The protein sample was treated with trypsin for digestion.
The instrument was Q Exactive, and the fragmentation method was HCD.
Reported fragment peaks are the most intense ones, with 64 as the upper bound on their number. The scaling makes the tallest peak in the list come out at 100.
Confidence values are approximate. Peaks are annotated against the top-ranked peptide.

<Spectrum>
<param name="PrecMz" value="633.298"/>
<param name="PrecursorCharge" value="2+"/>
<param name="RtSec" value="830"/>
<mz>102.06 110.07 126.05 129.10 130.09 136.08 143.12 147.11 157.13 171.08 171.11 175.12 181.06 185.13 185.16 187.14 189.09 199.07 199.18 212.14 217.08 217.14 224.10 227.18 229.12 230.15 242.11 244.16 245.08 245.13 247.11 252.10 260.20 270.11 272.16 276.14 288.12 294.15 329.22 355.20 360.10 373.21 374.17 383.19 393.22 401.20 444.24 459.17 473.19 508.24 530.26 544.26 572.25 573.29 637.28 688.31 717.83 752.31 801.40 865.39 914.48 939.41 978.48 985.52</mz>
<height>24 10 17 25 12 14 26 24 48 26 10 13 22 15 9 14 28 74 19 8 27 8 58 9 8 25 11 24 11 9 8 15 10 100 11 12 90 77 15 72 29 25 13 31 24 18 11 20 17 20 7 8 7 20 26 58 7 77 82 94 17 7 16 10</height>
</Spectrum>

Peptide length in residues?
The peptide has 11 residues.

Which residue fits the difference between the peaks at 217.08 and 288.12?
The observed gap, 71.04, agrees with the residue mass of alanine (A), 71.04.

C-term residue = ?
It is lysine (K).

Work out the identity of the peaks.
102.06 -> a1, 129.10 -> y1-18, 130.09 -> y1-17, 147.11 -> y1, 157.13 -> int AI-28, 185.13 -> int AI, 189.09 -> a2, 199.07 -> b2-18, 199.18 -> int II-28, 217.08 -> b2, 227.18 -> int II, 229.12 -> int ID, 230.15 -> y2-64, 245.08 -> int DE, 247.11 -> int VM(+15.99), 270.11 -> b3-18, 272.16 -> int SAI, 276.14 -> y2-18, 288.12 -> b3, 294.15 -> y2, 329.22 -> y3-64, 360.10 -> int DED, 373.21 -> a4, 383.19 -> b4-18, 393.22 -> y3, 401.20 -> b4, 444.24 -> y4-64, 459.17 -> int DEDV, 473.19 -> int IDED, 508.24 -> y4, 573.29 -> y5-64, 637.28 -> y5, 688.31 -> y6-64, 752.31 -> y6, 801.40 -> y7-64, 865.39 -> y7, 914.48 -> y8-64, 978.48 -> y8, 985.52 -> y9-64

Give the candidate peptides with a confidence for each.
ESAIIDEDVM(+15.99)K [99%]

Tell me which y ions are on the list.
y1, y2, y3, y4, y5, y6, y7 and y8.

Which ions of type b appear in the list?
b2, b3 and b4.

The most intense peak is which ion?
m/z 270.11 is identified as b3-18, representing the first 3 residues (ESA), charge 1+ after loss of water.

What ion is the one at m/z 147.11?
Ion y1 is the peak at m/z 147.11: the last residue (K), charge 1+.